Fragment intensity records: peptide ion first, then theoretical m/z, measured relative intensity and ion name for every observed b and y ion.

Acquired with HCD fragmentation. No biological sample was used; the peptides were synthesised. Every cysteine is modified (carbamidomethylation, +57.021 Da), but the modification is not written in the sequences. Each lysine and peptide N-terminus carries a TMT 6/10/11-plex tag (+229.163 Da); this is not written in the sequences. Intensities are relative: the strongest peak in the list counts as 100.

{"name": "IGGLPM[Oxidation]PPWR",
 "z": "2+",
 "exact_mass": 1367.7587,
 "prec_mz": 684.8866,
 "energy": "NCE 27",
 "msms": [[175.1190,27.0,"y1"],[343.2543,100.0,"b1"],[400.2757,15.0,"b2"],[457.2972,9.0,"b3"],[555.3038,20.0,"y4"],[570.3813,63.0,"b4"],[799.3920,35.0,"y6"],[814.4694,40.0,"b6"],[911.5222,4.0,"b7"],[912.4760,4.0,"y7"],[969.4975,5.0,"y8"],[1026.5189,43.0,"y9"],[1194.6543,4.0,"b9"]]}

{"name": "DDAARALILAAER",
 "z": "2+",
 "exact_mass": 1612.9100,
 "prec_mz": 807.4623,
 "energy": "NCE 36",
 "msms": [[175.1190,72.0,"y1"],[304.1616,4.0,"y2"],[345.1971,15.0,"b1"],[375.1987,4.0,"y3"],[446.2358,5.0,"y4"],[460.2241,27.0,"b2"],[471.7639,4.0,"b7++"],[506.8167,1.0,"y9++"],[528.3060,8.0,"b8++"],[531.2612,4.0,"b3"],[542.3353,3.0,"y10++"],[559.3198,8.0,"y5"],[577.8538,95.0,"y11++"],[584.8480,9.0,"b9++"],[602.2983,4.0,"b4"],[620.3666,15.0,"b10++"],[635.3673,100.0,"y12++"],[655.8851,12.0,"b11++"],[672.4039,7.0,"y6"],[720.4064,21.0,"b12++"],[758.3994,6.0,"b5"],[785.4880,8.0,"y7"],[856.5251,16.0,"y8"],[942.5206,2.0,"b7"],[1012.6262,1.0,"y9"],[1055.6046,1.0,"b8"],[1154.7004,3.0,"y11"],[1168.6887,2.0,"b9"],[1239.7258,2.0,"b10"],[1269.7274,2.0,"y12"],[1310.7629,3.0,"b11"],[1439.8055,9.0,"b12"]]}

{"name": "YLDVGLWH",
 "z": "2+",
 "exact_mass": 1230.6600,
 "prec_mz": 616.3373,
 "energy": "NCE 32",
 "msms": [[156.0768,100.0,"y1"],[342.1561,26.0,"y2"],[393.2336,5.0,"b1"],[455.2401,1.0,"y3"],[506.3176,4.0,"b2"],[512.2616,2.0,"y4"],[611.3300,6.0,"y5"],[621.3445,28.0,"b3"],[720.4130,9.0,"b4"],[777.4344,39.0,"b5"],[890.5185,55.0,"b6"],[1076.5978,16.0,"b7"]]}

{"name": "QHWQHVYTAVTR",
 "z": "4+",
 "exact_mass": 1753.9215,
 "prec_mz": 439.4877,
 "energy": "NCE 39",
 "msms": [[175.1190,85.0,"y1"],[276.1666,44.0,"y2"],[316.1750,9.0,"y8+++"],[341.1871,23.0,"b3++"],[358.2288,42.0,"b1"],[375.2350,51.0,"y3"],[405.2164,63.0,"b4++"],[446.2722,72.0,"y4"],[473.7459,100.0,"b5++"],[495.2877,69.0,"b2"],[523.2801,22.0,"b6++"],[547.3198,84.0,"y5"],[604.8118,6.0,"b7++"],[681.3670,32.0,"b3"],[710.3832,30.0,"y6"],[809.4256,78.0,"b4"],[946.5105,5.0,"y8"]]}

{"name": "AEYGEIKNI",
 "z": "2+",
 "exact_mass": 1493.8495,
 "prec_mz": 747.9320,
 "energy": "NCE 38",
 "msms": [[301.2073,61.0,"b1"],[430.2499,100.0,"b2"],[593.3132,34.0,"b3"],[603.4027,65.0,"y3"],[625.3633,56.0,"b7++"],[650.3347,22.0,"b4"],[682.3847,55.0,"b8++"],[716.4868,43.0,"y4"],[779.3773,96.0,"b5"],[845.5294,8.0,"y5"],[892.4614,42.0,"b6"],[902.5508,32.0,"y6"],[1065.6141,40.0,"y7"],[1194.6567,26.0,"y8"]]}

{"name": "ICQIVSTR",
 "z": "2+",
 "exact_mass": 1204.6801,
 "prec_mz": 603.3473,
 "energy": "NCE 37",
 "msms": [[175.1190,86.1,"y1"],[276.1666,12.3,"y2"],[343.2543,46.1,"b1"],[363.1987,16.9,"y3"],[462.2671,12.3,"y4"],[503.2849,36.9,"b2"],[575.3511,10.8,"y5"],[631.3435,100.0,"b3"],[703.4097,23.1,"y6"],[744.4276,95.4,"b4"],[843.4960,53.9,"b5"],[863.4404,100.0,"y7"],[930.5280,29.2,"b6"],[1031.5757,24.6,"b7"]]}

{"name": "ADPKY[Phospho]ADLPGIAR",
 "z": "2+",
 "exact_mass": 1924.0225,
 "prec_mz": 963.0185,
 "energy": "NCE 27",
 "msms": [[175.1190,8.0,"y1"],[246.1561,4.0,"y2"],[301.2073,5.0,"b1"],[359.2401,1.0,"y3"],[416.2343,83.0,"b2"],[513.3143,19.0,"y5"],[626.3984,77.0,"y6"],[741.4254,1.0,"y7"],[755.4050,100.0,"y11++"],[812.4625,1.0,"y8"],[812.9185,7.0,"y12++"],[840.4442,1.0,"b11++"],[870.5449,1.0,"b4"],[1299.6387,27.0,"b7"],[1412.7227,6.0,"b8"],[1509.8029,20.0,"y11"],[1624.8297,1.0,"y12"],[1750.9181,1.0,"b12"]]}

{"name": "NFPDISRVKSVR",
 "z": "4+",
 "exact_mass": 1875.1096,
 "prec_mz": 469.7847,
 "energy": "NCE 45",
 "msms": [[175.1190,58.0,"y1"],[274.1874,4.0,"y2"],[344.2131,100.0,"b1"],[354.2311,3.0,"y7+++"],[359.7423,5.0,"y4++"],[361.2194,9.0,"y3"],[391.9258,17.0,"y8+++"],[409.2765,11.0,"y5++"],[462.6190,4.0,"y10+++"],[487.3271,2.0,"y6++"],[491.2816,62.0,"b2"],[511.6418,2.0,"y11+++"],[530.2928,2.0,"b7++"],[530.8431,2.0,"y7++"],[587.3851,9.0,"y8++"],[588.3343,4.0,"b3"],[644.8986,3.0,"y9++"],[693.4249,7.0,"y10++"],[703.3613,44.0,"b4"],[718.4773,2.0,"y4"],[758.4560,1.0,"b9++"],[766.9592,2.0,"y11++"],[817.5457,3.0,"y5"],[851.5062,1.0,"b11++"]]}